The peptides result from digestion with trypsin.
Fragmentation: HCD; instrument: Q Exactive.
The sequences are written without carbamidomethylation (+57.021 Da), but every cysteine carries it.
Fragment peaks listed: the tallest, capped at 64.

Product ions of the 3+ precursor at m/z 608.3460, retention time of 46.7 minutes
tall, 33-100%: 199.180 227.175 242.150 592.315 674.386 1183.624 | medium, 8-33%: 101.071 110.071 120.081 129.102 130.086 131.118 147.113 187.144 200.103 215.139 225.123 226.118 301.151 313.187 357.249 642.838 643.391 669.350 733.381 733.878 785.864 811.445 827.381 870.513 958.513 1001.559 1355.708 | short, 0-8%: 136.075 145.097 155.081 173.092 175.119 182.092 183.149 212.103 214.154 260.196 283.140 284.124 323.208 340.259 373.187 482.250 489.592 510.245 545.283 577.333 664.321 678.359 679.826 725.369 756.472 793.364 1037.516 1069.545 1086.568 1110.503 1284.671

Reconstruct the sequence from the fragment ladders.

For the precursor at m/z 608.3460 in charge state 3+, the neutral mass is 1822.016 Da.

The y series goes from the C-terminus, and its starting value is water plus a proton (19.018):
y1 147.113: +128.095 = K
y2 260.196: +113.083 = L/I
y3 357.249: +97.053 = P
y5 577.333: +220.084 = a gap that may be G + Y (this step gives no order)
y6 674.386: +97.053 = P
y7 811.445: +137.059 = H
y8 958.513: +147.068 = F
y9 1086.568: +128.055 = Q
y10 1183.624: +97.056 = P
y11 1284.671: +101.047 = T
y12 1355.708: +71.037 = A
From the final y ion to the full peptide (MH+): 467.32 = an open gap

b series, N-terminal end first, starting from the mass of a proton (1.007):
b2 227.175: +226.168 = possibly L/I + L/I
b3 340.259: +113.084 = L/I

Between the cleavages of b 340.259 and y 1355.708, by the precursor mass: 128.06 = Q

These singly charged ions give only part of the sequence: [226.168 Da]LQATPQFHP[220.084 Da]PLK. L = Leu or Ile.

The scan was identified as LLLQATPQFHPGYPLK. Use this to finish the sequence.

The gap of 226.168 is LL, calculated 226.168.
The gap of 220.084 is GY, calculated 220.085.
The whole peptide comes to 1822.014 Da, against 1822.016 measured.

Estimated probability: 99%
Peak identities: {"147.113": "y1", "260.196": "y2", "357.249": "y3", "577.333": "y5", "674.386": "y6", "811.445": "y7", "958.513": "y8", "1086.568": "y9", "1183.624": "y10", "592.315": "y10++", "1284.671": "y11", "642.838": "y11++", "1355.708": "y12", "678.359": "y12++", "227.175": "b2", "340.259": "b3", "129.102": "y1-H2O", "130.086": "y1-NH3", "1069.545": "y9-NH3", "669.350": "y12-H2O++", "733.381": "y13-H2O++", "733.878": "y13-NH3++", "199.180": "a2", "145.097": "internal AT-CO", "155.081": "internal PG", "173.092": "internal AT", "200.103": "internal QA", "214.154": "internal LQ-CO", "226.118": "internal PQ", "242.150": "internal LQ", "283.140": "internal QAT-H2O", "301.151": "internal QAT", "313.187": "internal LQA", "373.187": "internal PQF", "510.245": "internal PQFH", "664.321": "internal PQFHPG", "101.071": "immonium Q", "110.071": "immonium H", "120.081": "immonium F", "136.075": "immonium Y"}
Looks chimeric with: TLMNLGGLAVAR [z=2] - y1 175.119, b2 215.139, y7 643.391, y8 756.472, y9 870.513, y10 1001.559